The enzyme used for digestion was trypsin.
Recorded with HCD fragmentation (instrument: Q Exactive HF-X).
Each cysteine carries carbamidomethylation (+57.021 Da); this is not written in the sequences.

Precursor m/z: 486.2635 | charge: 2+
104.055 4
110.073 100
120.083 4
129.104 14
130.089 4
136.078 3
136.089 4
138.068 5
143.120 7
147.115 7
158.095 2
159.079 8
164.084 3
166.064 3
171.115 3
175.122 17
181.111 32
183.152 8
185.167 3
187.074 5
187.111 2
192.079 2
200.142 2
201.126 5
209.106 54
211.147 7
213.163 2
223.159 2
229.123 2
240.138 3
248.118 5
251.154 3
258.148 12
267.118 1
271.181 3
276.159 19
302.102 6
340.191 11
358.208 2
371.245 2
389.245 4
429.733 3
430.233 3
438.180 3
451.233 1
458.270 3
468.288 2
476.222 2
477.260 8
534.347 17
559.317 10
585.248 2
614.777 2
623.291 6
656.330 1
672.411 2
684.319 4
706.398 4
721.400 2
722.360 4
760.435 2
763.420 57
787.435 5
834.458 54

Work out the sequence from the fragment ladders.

The precursor m/z of 486.2635 at charge 2+ translates to a neutral mass of 970.512 Da.

Here is the y series, read from the C-terminus and starting from water plus a proton (19.018):
y1 175.122: +156.104 = R
y 534.347: +359.225 = residues left unassigned
y 706.398: +172.051 = a gap, perhaps D + G
y 763.420: +57.022 = G
y 834.458: +71.038 = A
Difference between MH+ and the last y ion: 137.06 = H

b series | from N-terminus | start H+ (1.007):
b2 209.106: +208.099 = a gap, perhaps A + H
b 438.180: +229.074 = a gap, perhaps D + N
b 585.248: +147.068 = F
b 684.319: +99.071 = V
Last b -> MH+ - H2O (whole peptide): 269.19 = a gap, perhaps L/I + R

From b 684.319, y 175.122 and the neutral mass: 113.09 = L/I

Combined: HAG(172.051 Da)FVLR. These steps give only the mass of each gap. Leu and Ile weigh the same, so both are written L.

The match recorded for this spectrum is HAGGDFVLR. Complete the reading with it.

172.051 = GD (calculated 172.048)
The whole peptide comes to 970.498 Da, against 970.512 measured.

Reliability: high
Peaks accounted for: imm(H) = 110.073; imm(F) = 120.083; y1-17 = 158.095; y1 = 175.122; a2 = 181.111; internal-VL-28 = 185.167; b2 = 209.106; internal-VL = 213.163; b3-18 = 248.118; y2-17 = 271.181; b5 = 438.180; prec-18^2+ = 477.260; y4 = 534.347; b6 = 585.248; b7 = 684.319; y6 = 706.398; y7 = 763.420; y8 = 834.458